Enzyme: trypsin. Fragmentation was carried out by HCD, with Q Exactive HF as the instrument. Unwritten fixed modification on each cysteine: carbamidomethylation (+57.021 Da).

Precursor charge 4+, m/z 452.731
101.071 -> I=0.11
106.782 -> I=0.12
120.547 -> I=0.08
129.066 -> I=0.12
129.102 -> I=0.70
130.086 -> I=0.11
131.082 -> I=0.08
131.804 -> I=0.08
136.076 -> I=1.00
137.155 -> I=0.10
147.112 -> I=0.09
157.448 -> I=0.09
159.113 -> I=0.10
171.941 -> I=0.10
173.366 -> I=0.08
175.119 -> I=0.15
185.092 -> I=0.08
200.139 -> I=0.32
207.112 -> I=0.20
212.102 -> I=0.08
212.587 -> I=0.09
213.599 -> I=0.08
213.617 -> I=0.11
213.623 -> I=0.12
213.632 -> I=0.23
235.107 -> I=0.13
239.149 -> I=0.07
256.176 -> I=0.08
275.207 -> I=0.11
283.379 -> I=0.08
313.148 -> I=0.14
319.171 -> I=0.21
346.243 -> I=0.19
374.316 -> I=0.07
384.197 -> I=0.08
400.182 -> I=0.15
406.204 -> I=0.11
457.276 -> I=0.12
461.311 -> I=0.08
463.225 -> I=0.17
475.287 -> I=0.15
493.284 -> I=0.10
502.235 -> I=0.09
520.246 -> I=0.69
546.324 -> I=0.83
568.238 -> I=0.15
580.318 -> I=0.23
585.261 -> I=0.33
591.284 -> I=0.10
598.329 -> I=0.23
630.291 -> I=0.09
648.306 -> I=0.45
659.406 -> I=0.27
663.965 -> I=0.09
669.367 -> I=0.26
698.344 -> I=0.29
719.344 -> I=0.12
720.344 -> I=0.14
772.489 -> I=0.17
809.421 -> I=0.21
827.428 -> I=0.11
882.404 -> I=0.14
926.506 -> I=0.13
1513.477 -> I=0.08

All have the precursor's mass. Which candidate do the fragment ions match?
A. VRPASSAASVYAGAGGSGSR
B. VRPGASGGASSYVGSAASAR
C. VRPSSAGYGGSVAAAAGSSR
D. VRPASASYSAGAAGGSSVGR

Answer A: VRPASSAASVYAGAGGSGSR. The counts of b and y ions that match are 14 for A, 2 for B, 4 for C and 3 for D.

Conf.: 0.99
Fragment matches: AG-28 internal (101.071), AG internal (129.066), Y immonium (136.076), y1 (175.119), YA-28 internal (207.112), YA internal (235.107), b2-17 (239.149), b2 (256.176), y3 (319.171), y4 (406.204), y5 (463.225), b5-18 (493.284), y6-18 (502.235), y6 (520.246), b6-18 (580.318), y7 (591.284), b6 (598.329), y8-18 (630.291), y8 (648.306), b7 (669.367), y9 (719.344), b9-18 (809.421), b9 (827.428), y10 (882.404), b10 (926.506)